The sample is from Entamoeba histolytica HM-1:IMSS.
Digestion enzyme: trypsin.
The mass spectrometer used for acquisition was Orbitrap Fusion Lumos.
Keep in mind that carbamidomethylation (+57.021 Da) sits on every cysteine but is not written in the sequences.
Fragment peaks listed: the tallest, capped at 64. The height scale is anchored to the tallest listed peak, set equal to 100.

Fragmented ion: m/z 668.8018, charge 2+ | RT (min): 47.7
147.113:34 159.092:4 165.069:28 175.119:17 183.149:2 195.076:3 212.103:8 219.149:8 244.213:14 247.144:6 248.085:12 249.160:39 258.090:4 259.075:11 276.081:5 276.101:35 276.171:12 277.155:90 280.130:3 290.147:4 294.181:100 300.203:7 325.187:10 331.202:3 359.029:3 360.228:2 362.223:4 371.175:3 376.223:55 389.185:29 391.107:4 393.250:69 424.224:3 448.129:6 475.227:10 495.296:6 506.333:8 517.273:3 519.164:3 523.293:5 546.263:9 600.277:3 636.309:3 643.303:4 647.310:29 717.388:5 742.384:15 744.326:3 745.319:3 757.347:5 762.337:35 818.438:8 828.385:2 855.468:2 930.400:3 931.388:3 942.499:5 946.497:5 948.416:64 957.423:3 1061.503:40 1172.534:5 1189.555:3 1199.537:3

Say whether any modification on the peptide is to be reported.
Yes, the following: oxidation on M1.

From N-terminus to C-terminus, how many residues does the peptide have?
Peptide length = 11 residues.

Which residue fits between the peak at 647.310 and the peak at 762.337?
Observed 115.027, residue mass 115.027, matched to aspartate (D).

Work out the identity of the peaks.
175.12 [y1 +R], 290.15 [y2 +D], 475.23 [y4 +GQ], 546.26 [y5 +A], 647.31 [y6 +T], 762.34 [y7 +D], 948.42 [y8 +W], 1061.50 [y9 +L], 1189.56 [y10 +Q], 276.10 [b2 +M[Oxidation]Q], 389.19 [b3 +L], 744.33 [y7-18], 930.40 [y8-18], 931.39 [y8-17], 1172.53 [y10-17], 212.10 [b2-64], 258.09 [b2-18], 259.08 [b2-17], 325.19 [b3-64], 371.18 [b3-18], 159.09 [Imm-W]

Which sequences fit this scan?
1. M[Oxidation]QLWDTAGQDR, probability 99%

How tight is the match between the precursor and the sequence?
Against the calculated m/z of 668.8012, the error is +1.0 ppm.

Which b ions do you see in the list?
b2 and b3.